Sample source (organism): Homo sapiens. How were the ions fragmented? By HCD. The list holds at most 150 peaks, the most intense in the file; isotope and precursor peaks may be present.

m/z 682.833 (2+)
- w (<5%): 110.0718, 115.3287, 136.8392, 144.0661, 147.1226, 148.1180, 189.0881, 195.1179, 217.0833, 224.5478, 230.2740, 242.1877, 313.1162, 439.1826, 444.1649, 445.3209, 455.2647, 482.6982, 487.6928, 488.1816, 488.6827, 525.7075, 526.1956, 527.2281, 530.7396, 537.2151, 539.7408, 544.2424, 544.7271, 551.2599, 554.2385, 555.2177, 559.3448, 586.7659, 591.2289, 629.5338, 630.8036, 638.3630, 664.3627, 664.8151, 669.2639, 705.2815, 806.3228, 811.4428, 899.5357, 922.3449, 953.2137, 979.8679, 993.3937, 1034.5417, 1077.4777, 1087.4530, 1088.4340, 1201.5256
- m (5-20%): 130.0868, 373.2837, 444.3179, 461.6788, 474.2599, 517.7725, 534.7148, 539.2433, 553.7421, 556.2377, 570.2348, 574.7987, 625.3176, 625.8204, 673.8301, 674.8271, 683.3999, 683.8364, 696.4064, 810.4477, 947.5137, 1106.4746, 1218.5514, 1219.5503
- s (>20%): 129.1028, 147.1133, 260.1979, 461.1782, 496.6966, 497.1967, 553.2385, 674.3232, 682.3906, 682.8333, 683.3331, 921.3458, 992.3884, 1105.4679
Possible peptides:
- DTNSHNHDALLK (very strong)
Elemental formula: C56H89N19O21 | Share of listed intensity explained: 75% | Observed mass: 1363.651 Da | Residues whose order the peaks leave open: none
Annotated peaks:
147.1133: y1
260.1979: y2
373.2837: y3
444.3179: y4
559.3448: y5
696.4064: y6
810.4477: y7
947.5137: y8
474.2599: y8 2+
1034.5417: y9
517.7725: y9 2+
574.7987: y10 2+
625.3176: y11 2+
217.0833: b2
555.2177: b5
669.2639: b6
806.3228: b7
921.3458: b8
461.1782: b8 2+
992.3884: b9
496.6966: b9 2+
1105.4679: b10
553.2385: b10 2+
1218.5514: b11
129.1028: y1-H2O
130.0868: y1-NH3
242.1877: y2-H2O
313.1162: b3-H2O
537.2151: b5-H2O
487.6928: b9-H2O 2+
488.1816: b9-NH3 2+
1087.4530: b10-H2O
1088.4340: b10-NH3
544.2424: b10-H2O 2+
544.7271: b10-NH3 2+
1201.5256: b11-NH3
189.0881: a2
1077.4777: a10
673.8301: precursor-H2O 2+
674.3232: precursor-NH3 2+
682.8333: precursor 2+
110.0718: H immonium
148.1180: y1 iso1
445.3209: y4 iso1
461.6788: b8 2+ iso1
497.1967: b9 2+ iso1
553.7421: b10 2+ iso1
554.2385: b10 2+ iso2
625.8204: y11 2+ iso1
674.8271: precursor-NH3 2+ iso1
683.3331: precursor 2+ iso1
683.8364: precursor 2+ iso2
922.3449: b8 iso1
993.3937: b9 iso1
1106.4746: b10 iso1
1219.5503: b11 iso1